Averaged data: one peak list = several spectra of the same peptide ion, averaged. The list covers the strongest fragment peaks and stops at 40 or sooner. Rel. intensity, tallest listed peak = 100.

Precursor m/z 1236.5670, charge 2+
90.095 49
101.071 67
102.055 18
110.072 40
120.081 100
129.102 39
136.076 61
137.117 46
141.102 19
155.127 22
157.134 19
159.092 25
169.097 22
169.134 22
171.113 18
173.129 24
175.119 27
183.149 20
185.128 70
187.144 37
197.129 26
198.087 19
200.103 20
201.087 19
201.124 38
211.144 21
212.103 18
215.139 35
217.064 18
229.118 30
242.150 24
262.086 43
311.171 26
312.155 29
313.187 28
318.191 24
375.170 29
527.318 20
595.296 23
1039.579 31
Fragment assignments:
155.13: y1
318.19: y2
595.30: y4
262.09: b2
375.17: b3
137.12: y1-H2O
198.09: b2-CH4SO
311.17: b3-CH4SO
101.07: Q immonium
102.06: E immonium
136.08: Y immonium
159.09: W immonium
Ranking:
1. M[Oxidation]NIDTDTQWATWEGVLNYYK[Label:13C(6)15N(2)], good, 90%
PTMs: oxidation on M1 and a heavy SILAC label on K20
Formula: C105[13C]6H158N24[15N]2O36S
Monoisotopic mass: 2471.1195 Da
Explained intensity: 32%
Cleavages seen: 5 of 19
Protein: Fructose-bisphosphate aldolase class 2 (fbaA, P0AB71)
Position in protein: 286-305

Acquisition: The sample is from Escherichia coli. How were the ions fragmented? By HCD.